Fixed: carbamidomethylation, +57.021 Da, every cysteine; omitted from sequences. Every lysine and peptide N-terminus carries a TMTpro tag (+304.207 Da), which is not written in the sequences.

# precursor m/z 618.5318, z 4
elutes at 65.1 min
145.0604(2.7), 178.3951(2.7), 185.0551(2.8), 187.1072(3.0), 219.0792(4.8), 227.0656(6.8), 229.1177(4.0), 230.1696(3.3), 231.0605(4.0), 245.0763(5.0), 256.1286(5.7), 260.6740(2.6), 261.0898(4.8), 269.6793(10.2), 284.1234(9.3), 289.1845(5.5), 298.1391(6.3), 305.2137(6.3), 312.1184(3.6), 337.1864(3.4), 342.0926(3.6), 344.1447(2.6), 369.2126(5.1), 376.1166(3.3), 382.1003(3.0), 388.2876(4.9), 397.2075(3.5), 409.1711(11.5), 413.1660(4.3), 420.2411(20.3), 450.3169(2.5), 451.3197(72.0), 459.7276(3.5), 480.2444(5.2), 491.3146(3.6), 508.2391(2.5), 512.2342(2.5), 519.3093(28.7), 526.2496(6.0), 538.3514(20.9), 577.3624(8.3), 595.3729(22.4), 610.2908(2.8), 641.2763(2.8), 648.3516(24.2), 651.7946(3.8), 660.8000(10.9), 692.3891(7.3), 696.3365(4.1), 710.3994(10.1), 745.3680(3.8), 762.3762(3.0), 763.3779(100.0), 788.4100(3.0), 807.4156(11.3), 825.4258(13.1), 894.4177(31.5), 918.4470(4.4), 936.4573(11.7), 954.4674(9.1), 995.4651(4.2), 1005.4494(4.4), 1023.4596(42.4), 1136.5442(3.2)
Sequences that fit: {"DVEDMELS[Phospho]DVEDDGSK": "99%"}
Mods: phosphorylation on S8; Precursor mass error: +1.0 ppm; Intensity explained: 79%; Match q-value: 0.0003; From protein: Regulation of nuclear pre-mRNA domain-containing protein 2 (RPRD2, Q5VT52); Organism: Homo sapiens; Measured neutral mass: 2470.098 Da
Peak assignments:
y1+: 451.3197
y2+: 538.3514
y2++: 269.6793
y3+: 595.3729
y4+: 710.3994
y5+: 825.4258
y6+: 954.4674
b1+: 420.2411
b2+: 519.3093
b3+: 648.3516
b4+: 763.3779
b5+: 894.4177
b6+: 1023.4596
b7+: 1136.5442
y2-H2O++: 260.6740
y3-H2O+: 577.3624
y3-H2O++: 289.1845
y4-H2O+: 692.3891
y5-H2O+: 807.4156
y6-H2O+: 936.4573
b4-H2O+: 745.3680
b6-H2O+: 1005.4494
a2+: 491.3146
a6+: 995.4651
int(GS): 145.0604
int(ED-H2O): 227.0656
int(VE): 229.1177
int(DD): 231.0605
int(ED): 245.0763
int(ME): 261.0898
int(VED): 344.1447
int(EDM): 376.1166
int(S[Phospho]DV): 382.1003
cleaved tag: 305.2137

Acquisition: Sample: Homo sapiens. The sample: extract: phosphopeptide enrichment (Fe-NTA). Enzymatic digestion was performed using trypsin. Setup: Orbitrap Fusion Lumos, HCD.